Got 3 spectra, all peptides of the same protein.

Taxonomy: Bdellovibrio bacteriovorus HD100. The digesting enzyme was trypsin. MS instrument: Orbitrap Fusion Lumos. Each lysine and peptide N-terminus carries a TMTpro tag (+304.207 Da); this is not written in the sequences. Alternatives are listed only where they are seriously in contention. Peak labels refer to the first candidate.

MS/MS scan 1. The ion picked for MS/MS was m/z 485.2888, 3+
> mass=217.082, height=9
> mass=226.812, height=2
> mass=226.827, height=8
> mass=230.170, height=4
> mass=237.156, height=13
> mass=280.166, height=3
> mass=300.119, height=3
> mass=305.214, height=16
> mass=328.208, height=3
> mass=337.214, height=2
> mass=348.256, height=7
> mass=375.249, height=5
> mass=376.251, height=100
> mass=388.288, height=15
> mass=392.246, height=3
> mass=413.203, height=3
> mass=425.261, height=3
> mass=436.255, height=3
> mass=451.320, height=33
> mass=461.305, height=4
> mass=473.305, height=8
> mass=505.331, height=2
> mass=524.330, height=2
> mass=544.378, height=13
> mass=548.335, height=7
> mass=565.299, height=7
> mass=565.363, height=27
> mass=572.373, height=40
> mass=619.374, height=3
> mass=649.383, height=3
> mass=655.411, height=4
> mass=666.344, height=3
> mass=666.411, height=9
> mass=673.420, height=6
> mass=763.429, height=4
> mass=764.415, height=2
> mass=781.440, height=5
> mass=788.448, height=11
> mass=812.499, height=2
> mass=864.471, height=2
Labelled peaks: 451.320 [y1], 565.363 [y2], 666.411 [y3], 781.440 [y4], 376.251 [b1], 473.305 [b2], 572.373 [b3], 673.420 [b4], 788.448 [b5], 548.335 [y2-NH3], 649.383 [y3-NH3], 763.429 [y4-H2O], 764.415 [y4-NH3], 864.471 [y5-H2O], 655.411 [b4-H2O], 348.256 [a1], 544.378 [a3], 217.082 [int(TD)], 413.203 [int(PVTD)], 305.214 [whole tag]
Candidate: APVTDTNK 0.99

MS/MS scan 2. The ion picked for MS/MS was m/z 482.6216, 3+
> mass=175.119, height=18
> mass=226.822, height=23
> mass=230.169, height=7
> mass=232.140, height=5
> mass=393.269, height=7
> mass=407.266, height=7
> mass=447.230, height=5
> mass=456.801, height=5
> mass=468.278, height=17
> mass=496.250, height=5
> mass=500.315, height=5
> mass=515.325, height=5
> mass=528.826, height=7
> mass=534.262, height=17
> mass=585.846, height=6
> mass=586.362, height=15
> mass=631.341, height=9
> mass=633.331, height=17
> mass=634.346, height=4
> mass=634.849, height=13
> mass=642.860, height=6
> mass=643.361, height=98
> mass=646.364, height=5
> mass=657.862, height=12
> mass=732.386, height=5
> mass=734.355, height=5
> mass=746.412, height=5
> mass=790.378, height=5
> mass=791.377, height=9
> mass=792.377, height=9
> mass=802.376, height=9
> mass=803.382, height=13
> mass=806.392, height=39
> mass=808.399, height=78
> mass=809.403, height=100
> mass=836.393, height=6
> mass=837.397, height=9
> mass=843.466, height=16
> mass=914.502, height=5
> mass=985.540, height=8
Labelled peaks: 175.119 [y1], 447.230 [y4], 534.262 [y5], 633.331 [y6], 746.412 [y7], 843.466 [y8], 914.502 [y9], 985.540 [y10], 407.266 [b5++], 456.801 [b6++], 500.315 [b7++], 528.826 [b8++], 585.846 [b9++], 515.325 [b2-NH3], 586.362 [b3-NH3]
Candidate: RAAPLVSGNTR 0.99

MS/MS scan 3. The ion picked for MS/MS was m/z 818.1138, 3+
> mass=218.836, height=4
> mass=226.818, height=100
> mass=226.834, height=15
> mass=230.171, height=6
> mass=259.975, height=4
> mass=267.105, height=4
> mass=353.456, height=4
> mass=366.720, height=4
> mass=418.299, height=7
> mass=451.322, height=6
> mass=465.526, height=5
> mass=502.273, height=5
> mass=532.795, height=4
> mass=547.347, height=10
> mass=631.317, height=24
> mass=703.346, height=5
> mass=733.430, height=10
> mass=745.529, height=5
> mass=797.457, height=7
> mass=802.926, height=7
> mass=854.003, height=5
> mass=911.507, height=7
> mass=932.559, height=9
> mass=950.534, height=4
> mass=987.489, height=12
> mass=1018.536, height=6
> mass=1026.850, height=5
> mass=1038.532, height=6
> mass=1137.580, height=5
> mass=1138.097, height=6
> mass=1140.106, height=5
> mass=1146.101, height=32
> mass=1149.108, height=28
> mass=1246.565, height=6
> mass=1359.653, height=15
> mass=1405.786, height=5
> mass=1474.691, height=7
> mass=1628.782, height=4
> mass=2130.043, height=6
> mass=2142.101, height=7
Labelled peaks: 502.273 [y4], 631.317 [y5], 987.489 [y8], 1246.565 [y11], 1359.653 [y12], 1474.691 [y13], 418.299 [b1], 547.347 [b5++], 733.430 [b9++], 797.457 [b10++], 854.003 [b11++], 911.507 [b12++]
Candidate: IAGKDISGDQIDENVNR 0.99

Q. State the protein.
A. Tetratricopeptide repeat protein (Bd0831, Q6MPL8).

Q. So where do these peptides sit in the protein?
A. RAAPLVSGNTR (36-46), APVTDTNK (227-234), IAGKDISGDQIDENVNR (479-495).

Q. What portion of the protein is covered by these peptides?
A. Of the 529 residues in the protein, the peptides cover 36, or 7%.